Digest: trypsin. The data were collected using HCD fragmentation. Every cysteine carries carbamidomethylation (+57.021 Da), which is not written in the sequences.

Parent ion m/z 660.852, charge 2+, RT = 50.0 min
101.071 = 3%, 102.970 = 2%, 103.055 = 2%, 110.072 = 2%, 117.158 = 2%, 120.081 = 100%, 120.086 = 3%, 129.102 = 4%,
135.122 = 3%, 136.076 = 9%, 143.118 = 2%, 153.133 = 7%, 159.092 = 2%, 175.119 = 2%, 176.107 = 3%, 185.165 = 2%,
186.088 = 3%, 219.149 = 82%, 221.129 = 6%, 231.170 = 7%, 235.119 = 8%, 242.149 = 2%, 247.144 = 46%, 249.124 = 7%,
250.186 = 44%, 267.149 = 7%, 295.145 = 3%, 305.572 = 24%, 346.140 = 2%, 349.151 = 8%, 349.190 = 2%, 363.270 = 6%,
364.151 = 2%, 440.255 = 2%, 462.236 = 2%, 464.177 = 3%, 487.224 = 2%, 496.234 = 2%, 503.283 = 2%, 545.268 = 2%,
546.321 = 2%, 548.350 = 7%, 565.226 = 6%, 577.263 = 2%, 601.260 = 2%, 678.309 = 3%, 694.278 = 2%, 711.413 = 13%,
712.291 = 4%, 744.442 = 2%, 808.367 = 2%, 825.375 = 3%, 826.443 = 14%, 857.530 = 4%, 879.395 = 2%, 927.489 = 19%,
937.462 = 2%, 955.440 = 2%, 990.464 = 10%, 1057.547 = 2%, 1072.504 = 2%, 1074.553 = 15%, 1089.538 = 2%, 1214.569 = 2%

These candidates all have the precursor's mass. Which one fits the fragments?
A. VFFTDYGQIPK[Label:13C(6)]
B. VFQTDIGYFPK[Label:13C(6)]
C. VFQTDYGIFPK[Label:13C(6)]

Answer A: VFFTDYGQIPK[Label:13C(6)]. Per candidate, the matched b and y ions number 9 for A, 4 for B and 4 for C.

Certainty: firm
Interpreted peaks: 101.07: imm(Q), 120.08: imm(F), 135.12: y1-H2O, 136.08: imm(Y), 153.13: y1, 186.09: internal-GQ, 219.15: a2, 221.13: internal-FT-CO, 242.15: internal-QI, 247.14: b2, 249.12: internal-FT, 250.19: y2, 267.15: internal-FF-CO, 295.15: internal-FF, 346.14: internal-FTD-H2O, 349.15: internal-YGQ, 363.27: y3, 364.15: internal-FTD, 462.24: internal-YGQI, 464.18: internal-DYGQ, 548.35: y5, 711.41: y6, 826.44: y7, 927.49: y8, 1074.55: y9